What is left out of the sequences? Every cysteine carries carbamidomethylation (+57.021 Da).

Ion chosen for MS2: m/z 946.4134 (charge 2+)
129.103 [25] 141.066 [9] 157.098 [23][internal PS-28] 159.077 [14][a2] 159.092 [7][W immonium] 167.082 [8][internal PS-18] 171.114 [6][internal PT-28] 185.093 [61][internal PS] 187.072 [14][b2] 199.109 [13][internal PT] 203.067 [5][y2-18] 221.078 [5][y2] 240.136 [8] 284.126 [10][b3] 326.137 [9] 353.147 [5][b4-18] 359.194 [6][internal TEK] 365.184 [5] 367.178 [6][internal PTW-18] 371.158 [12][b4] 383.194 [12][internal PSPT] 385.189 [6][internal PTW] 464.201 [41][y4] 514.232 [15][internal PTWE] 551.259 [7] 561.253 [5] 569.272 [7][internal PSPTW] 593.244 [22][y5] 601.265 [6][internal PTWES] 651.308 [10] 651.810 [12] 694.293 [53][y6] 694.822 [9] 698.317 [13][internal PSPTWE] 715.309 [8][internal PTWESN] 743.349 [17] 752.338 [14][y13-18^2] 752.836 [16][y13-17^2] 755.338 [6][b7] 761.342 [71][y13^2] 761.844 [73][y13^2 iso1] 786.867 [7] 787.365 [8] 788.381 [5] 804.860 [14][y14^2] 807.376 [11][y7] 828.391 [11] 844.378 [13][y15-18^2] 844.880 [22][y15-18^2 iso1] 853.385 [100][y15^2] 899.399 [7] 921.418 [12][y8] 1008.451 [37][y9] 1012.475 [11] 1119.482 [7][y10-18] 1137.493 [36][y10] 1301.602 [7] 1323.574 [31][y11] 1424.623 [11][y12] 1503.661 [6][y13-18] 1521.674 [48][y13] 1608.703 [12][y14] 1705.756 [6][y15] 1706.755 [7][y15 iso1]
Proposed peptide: GEPSPTWESNITEKDSD
Certainty: 99%
Modifications: none | Molecular formula: C79H118N20O34 | Monoisotopic mass: 1890.8119 Da | Intensity explained: 84% | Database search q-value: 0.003 | From protein: Histone-lysine N-methyltransferase SETD5 (SETD5, Q9C0A6) | Protein positions: 1195-1211 | Species: Homo sapiens | Measured neutral mass: 1890.812 Da | Residues whose order the peaks leave open: G1-E2, K14-D15, S16-D17

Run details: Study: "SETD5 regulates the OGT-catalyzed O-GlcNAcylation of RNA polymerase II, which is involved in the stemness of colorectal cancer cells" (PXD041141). Derived from Homo sapiens. Recorded for this sample: strain: HEK293T; material: cells, anti-FLAG immunoprecipitate (SETD5 gel band); genotype: Flag-SETD5 and OGT overexpression; treatment: Thiamet-G (OGA inhibitor); extract: anti-FLAG immunoprecipitation, in-gel tryptic digest. The peptides result from digestion with trypsin. Note that the data were acquired on Orbitrap Fusion Lumos with HCD fragmentation.